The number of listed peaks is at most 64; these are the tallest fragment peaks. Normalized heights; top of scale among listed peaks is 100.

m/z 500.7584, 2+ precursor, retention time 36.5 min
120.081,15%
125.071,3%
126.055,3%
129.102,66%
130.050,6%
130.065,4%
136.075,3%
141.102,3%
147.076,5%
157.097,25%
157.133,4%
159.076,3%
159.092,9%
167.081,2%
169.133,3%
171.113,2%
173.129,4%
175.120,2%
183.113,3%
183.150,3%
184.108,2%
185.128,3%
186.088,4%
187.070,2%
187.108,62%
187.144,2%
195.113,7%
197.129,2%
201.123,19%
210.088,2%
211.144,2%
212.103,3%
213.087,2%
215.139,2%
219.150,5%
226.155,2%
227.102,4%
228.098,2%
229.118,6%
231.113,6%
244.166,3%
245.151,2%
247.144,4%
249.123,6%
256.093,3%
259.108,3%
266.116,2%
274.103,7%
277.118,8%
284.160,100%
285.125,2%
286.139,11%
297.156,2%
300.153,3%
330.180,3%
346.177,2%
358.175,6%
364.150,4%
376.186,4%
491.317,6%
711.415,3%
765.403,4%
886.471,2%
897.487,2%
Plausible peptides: no confident match
Neutral mass: 999.502 Da

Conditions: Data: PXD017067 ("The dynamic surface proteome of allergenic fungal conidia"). Sample details: organism: Alternaria alternata; material: resting conidia. Proteins were cut into peptides with trypsin. The spectra were recorded on Q Exactive.